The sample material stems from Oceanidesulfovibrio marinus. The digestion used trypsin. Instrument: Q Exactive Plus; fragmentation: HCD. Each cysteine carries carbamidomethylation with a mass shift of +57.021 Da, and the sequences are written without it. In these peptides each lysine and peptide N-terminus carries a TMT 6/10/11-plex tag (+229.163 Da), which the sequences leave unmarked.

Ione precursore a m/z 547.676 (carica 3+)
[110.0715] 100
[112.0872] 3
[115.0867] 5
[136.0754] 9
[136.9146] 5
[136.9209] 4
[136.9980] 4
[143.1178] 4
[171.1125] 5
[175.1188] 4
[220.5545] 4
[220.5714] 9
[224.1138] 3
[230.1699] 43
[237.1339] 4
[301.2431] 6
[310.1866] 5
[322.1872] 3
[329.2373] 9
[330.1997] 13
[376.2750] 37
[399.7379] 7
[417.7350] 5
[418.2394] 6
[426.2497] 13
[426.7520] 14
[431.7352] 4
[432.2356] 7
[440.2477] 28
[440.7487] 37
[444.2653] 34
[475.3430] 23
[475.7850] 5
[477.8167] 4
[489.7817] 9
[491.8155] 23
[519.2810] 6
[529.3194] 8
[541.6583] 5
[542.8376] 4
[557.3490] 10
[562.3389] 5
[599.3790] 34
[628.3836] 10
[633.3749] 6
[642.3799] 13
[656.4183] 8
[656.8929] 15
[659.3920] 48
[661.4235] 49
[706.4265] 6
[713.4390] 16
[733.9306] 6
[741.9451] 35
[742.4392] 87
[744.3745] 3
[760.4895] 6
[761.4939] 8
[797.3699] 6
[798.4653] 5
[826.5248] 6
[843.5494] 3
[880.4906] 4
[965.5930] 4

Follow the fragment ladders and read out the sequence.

Precursor m/z = 547.676, charge = 3+, neutral mass = 1640.006 Da.

y ladder, read from the C-terminal end, beginning with water plus a proton (19.018):
y1 376.2750: +357.2572 = K(+229.16)
y 562.3389: +186.0639 = a gap, perhaps W, or A + D, or E + G
y 659.3920: +97.0531 = P
Interval from the last y ion to the full peptide (MH+): 981.62 = a stretch of undetermined residues

b fragments, read from the N-terminus, starting with one proton (1.007):
b1 329.2373: +328.2300 = V with the terminal +229.16
b2 444.2653: +115.0280 = D
b3 557.3490: +113.0837 = L/I
b4 656.4183: +99.0693 = V
b5 713.4390: +57.0207 = G
b6 826.5248: +113.0858 = L/I

From b 826.5248, y 659.3920 and the neutral mass: 156.10 = R

Together the steps give VDLVGLRP(186.0639 Da)K, with each open stretch written as its mass. Leu and Ile weigh the same, so both are written L.

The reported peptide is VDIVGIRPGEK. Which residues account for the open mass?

GE weighs 186.064, for the gap of 186.0639.
Calculated mass 1640.003 Da; observed 1640.006 Da.

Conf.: 99%
Matched peaks: y4 at 659.39; cleaved tag at 230.17; y1 at 376.28; b2 at 444.27; y9++ at 599.38; b7++ at 491.82; b5 at 713.44; y10++ at 656.89; y4++ at 330.20; b3 at 557.35; b1 at 329.24; b4 at 656.42; y5-NH3++ at 399.74; b6 at 826.52; a1 at 301.24; b10++ at 633.37; y3 at 562.34; y5-NH3 at 798.47; b7-NH3 at 965.59; y8++ at 542.84; imm. R-NH3 at 112.09
Likely interfering peptide: ELGVNHVWVK (3+, m/z 547.00): y2 at 475.34; b3 at 529.32; b4 at 628.38; y3 at 661.42; y4 at 760.49